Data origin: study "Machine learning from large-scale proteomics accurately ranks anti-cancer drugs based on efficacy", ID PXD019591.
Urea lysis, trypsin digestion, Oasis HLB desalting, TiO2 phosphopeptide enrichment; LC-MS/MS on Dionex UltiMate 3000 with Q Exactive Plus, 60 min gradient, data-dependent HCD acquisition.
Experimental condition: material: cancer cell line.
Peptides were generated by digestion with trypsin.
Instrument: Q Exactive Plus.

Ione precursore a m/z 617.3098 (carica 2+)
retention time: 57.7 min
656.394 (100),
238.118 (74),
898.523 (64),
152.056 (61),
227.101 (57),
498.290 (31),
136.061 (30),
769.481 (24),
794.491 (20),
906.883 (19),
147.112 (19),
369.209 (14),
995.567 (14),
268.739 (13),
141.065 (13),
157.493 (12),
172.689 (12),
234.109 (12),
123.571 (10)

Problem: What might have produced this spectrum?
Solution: S(+79.97)APELPEGILK (near certain)

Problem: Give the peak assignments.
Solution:
147.11 y1
656.39 y6
769.48 y7
898.52 y8
995.57 y9
498.29 y9++
141.07 b2-H3PO4
238.12 b3-H3PO4
227.10 int(PE)

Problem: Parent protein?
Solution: Pleckstrin homology domain-containing family G member 6 (PLEKHG6, Q3KR16), residues 645 to 655.

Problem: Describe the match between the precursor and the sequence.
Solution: The error is -0.3 ppm relative to the theoretical m/z of 617.3100.

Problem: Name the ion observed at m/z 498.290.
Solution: That's y9++ at m/z 498.290, in other words the last 9 residues (PELPEGILK), charge 2+.

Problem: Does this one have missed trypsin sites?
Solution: No missed cleavages.